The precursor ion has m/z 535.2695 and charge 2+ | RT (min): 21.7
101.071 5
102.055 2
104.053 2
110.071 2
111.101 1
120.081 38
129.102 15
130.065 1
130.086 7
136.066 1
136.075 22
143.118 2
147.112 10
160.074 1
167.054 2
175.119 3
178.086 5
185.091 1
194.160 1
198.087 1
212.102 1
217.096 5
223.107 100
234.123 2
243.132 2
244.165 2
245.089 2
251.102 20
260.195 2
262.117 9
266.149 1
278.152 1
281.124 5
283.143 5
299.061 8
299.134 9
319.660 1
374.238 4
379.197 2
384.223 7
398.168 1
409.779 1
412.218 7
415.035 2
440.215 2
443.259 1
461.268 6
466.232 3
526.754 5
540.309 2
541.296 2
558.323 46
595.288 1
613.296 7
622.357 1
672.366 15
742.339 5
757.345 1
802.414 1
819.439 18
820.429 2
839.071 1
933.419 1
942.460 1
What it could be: {"SYFNPSNIK": 0.99}
Molecular formula: C49H72N12O15
Precursor error: +0.4 ppm
Organism: Homo sapiens
Measured neutral mass: 1068.524 Da
Residues the ladder does not order: S1-Y2
Fragment matches:
120.081 F immonium
129.102 y1-H2O
130.086 y1-NH3
136.075 Y immonium
147.112 y1
185.091 internal-PS
212.102 internal-NP
223.107 a2
234.123 internal-FN-CO
251.102 b2
260.195 y2
262.117 internal-FN
281.124 internal-NPS-H2O
299.134 internal-NPS
374.238 y3
398.168 b3
412.218 internal-PSNI
443.259 y4-H2O
461.268 y4
526.754 precursor-NH3²⁺
540.309 y5-H2O
541.296 y5-NH3
558.323 y5
672.366 y6
802.414 y7-NH3
819.439 y7

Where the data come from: Origin (species): Homo sapiens. The sample: material: ejaculated spermatozoa. The sample was digested using trypsin. Fragmentation by HCD.